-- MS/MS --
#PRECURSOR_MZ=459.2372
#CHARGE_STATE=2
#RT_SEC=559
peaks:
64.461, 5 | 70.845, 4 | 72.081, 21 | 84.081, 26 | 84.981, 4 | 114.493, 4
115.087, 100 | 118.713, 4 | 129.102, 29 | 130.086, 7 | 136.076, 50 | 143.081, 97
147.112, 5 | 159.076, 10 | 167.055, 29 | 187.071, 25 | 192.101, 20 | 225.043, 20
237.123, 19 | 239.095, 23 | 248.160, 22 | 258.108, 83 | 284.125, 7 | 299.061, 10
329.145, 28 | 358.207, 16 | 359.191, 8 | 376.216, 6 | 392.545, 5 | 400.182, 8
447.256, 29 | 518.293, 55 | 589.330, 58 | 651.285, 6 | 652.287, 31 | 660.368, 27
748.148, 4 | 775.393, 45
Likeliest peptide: AADAAAAQTK (near certain)
Chemical formula: C37H64N12O15
Precursor mass error: -1.7 ppm
Matched intensity: 72%
Bond coverage: 8 of 9
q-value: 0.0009
Organism: Mytilus edulis
Measured neutral mass: 916.460 Da
Fragment matches:
- y1, 147.11
- y2, 248.16
- y3, 376.22
- y4, 447.26
- y5, 518.29
- y6, 589.33
- y7, 660.37
- y8, 775.39
- b2, 143.08
- b3, 258.11
- b4, 329.15
- b5, 400.18
- y1-H2O, 129.10
- y1-NH3, 130.09
- y3-H2O, 358.21
- y3-NH3, 359.19
- a2, 115.09
- AD-CO internal, 159.08
- AD internal, 187.07
- immonium K-NH3, 84.08

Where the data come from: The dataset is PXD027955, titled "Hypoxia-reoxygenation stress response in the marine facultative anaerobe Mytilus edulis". Taxonomy: Mytilus edulis. The sample: material: digestive gland mitochondria; extract: phosphoprotein enrichment; treatment: hypoxia-reoxygenation (10 min anoxia, 15 min reoxygenation). Cleavage enzyme: trypsin. These spectra were measured on Q Exactive.